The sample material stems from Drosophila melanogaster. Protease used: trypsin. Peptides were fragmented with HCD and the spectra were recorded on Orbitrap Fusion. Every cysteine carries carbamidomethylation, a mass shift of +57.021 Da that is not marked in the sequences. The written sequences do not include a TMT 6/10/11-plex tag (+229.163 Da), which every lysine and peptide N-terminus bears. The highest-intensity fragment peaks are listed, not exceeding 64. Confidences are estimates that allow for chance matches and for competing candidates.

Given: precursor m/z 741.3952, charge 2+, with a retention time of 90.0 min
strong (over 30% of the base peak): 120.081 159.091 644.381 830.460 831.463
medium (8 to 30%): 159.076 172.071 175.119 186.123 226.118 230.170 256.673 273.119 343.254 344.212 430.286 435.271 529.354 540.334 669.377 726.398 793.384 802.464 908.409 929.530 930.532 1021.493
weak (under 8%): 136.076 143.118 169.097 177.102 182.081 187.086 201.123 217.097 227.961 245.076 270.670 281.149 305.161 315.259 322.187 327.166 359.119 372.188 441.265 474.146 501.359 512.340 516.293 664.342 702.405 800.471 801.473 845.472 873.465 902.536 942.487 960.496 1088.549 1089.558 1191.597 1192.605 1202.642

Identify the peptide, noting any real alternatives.
LSVDWVTGNVY
Probability correct: 99%

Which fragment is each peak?
136.076 is immonium Y | 159.091 is immonium W | 182.081 is y(1) | 230.170 is tag ion | 273.119 is TGN internal | 281.149 is y(2) | 315.259 is a(1) | 343.254 is b(1) | 372.188 is VTGN internal | 430.286 is b(2) | 501.359 is a(3) | 529.354 is b(3) | 644.381 is b(4) | 802.464 is a(5) | 830.460 is b(5) | 929.530 is b(6)

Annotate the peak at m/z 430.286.
The signal at m/z 430.286 is annotated b(2): the first 2 residues (LS), charge 1+.

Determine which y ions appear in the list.
y1 and y2.

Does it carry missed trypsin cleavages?
Missed sites: 0.

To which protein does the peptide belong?
Vitellogenin receptor Yl (yl, P98163), residues 1538 to 1548; it is shared, with other genes numbering 1.